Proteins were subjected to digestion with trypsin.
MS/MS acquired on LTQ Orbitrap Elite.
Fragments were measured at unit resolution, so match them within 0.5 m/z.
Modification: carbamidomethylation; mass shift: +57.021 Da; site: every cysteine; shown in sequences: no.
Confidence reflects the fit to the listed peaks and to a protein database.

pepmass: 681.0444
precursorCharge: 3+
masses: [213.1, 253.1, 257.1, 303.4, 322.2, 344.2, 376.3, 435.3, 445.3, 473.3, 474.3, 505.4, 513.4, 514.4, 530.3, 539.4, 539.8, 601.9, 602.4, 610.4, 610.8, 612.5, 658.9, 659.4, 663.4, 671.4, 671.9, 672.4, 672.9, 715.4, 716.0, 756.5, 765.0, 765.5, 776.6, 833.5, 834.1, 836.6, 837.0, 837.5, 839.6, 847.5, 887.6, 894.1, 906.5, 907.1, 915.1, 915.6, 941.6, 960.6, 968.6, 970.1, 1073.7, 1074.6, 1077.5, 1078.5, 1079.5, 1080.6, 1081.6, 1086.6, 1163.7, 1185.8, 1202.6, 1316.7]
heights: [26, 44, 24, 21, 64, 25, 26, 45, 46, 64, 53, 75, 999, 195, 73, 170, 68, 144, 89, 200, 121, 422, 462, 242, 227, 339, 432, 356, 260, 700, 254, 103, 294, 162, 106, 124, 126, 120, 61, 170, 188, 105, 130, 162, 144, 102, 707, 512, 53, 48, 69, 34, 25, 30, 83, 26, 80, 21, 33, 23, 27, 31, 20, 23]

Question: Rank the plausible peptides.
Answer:
1. IVYNEQGRIENIVPLQR (confidence 0.99)

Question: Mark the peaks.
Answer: 513.4: y4 | 915.1: y15++ | 715.4: b12++ | 658.9: b11++ | 612.5: y5 | 765.0: b13++ | 610.4: y10-H2O++ or y15+++ | 514.4: y4 isotope | 839.6: y7 | 601.9: b10++ | 833.5: y14++ | 776.6: y13++ | 968.6: y8 | 473.3: b4-NH3 | 960.6: b8 | 1081.6: y9 | 213.1: b2 | 376.3: b3 | 1073.7: b9 | 1316.7: b11 | 303.4: y2 | 1202.6: b10

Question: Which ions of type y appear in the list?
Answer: y2, y4, y5, y7, y8, y9, y13, y14 and y15.